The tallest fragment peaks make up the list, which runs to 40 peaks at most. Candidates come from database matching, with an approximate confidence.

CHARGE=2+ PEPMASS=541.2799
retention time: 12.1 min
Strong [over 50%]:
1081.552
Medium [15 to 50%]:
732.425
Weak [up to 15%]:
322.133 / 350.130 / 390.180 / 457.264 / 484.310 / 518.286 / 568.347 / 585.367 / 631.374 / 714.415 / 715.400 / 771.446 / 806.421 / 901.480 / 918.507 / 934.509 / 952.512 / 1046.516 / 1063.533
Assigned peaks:
- y4, 518.286
- y5 +L, 631.374
- y6 +T, 732.425
- y7 +W, 918.507
- b6, 806.421
- b7 +K, 934.509
- y6-H2O, 714.415
- y6-NH3, 715.400
- y7-NH3, 901.480
Assignment: YWTLKNKE
Assignment confidence: probable, 90%
PTMs: none
Monoisotopic mass: 1080.5604 Da
Intensity explained: 35%
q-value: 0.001
Protein: Lupus La protein (ssb-1, O01806)
Protein positions: 188-195
Protein's organism: Caenorhabditis elegans
Order not fixed by the main ion series: K5-N6

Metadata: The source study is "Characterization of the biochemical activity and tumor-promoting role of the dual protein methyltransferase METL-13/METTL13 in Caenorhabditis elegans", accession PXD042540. Sample: Caenorhabditis elegans. The protease used was Glu-C.